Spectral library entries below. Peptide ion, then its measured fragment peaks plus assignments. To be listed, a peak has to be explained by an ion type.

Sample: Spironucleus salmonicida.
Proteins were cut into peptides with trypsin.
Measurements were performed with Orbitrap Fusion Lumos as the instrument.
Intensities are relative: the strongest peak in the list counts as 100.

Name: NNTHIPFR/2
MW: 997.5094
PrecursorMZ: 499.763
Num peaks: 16
158.092 3 y1-NH3
175.119 18 y1
212.066 12 b2-NH3
229.092 14 b2
239.113 3 int(TH)
322.187 3 y2
335.194 13 y5++
376.713 3 y6-H2O++
385.720 3 y6++
419.239 100 y3
467.198 14 b4
491.248 24 p-NH3++
532.324 40 y4
580.280 4 b5
669.382 47 y5
770.431 23 y6
Confidence in the match: firm

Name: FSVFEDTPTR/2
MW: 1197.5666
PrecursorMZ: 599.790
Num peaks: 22
120.080 18 immonium F
175.118 2 y1
207.112 14 a2
217.096 11 b2-H2O
219.148 7 int(VF-CO)
235.106 14 b2
247.143 2 int(VF)
249.122 1 int(FE-CO)
277.116 3 int(FE)
316.164 15 b3-H2O
334.174 3 b3
356.191 7 y3-NH3
373.217 11 y3
474.265 40 y4
571.278 2 y5-H2O
589.291 29 y5
700.324 5 y6-H2O
718.332 42 y6
847.391 2 y7-H2O
865.400 100 y7
964.469 30 y8
1051.503 18 y9
Confidence in the match: firm

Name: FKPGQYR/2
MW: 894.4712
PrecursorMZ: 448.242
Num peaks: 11
120.081 3 immonium F
175.119 3 y1
259.144 2 b2-NH3
276.171 6 b2
283.140 4 int(PGQ)
310.661 9 y5++
374.709 3 y6++
446.203 1 int(PGQY)
523.262 7 y4
603.288 6 y5-NH3
620.314 100 y5
Confidence in the match: firm

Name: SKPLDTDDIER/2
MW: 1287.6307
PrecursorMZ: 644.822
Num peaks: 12
175.118 3 y1
183.149 16 int(PL-CO)
198.123 3 b2-H2O
211.143 5 int(PL)
216.133 11 b2
326.169 4 int(PLD)
417.243 5 y3
537.257 61 y9++
748.344 21 y6
863.370 44 y7
976.453 21 y8
1073.508 100 y9
Confidence in the match: firm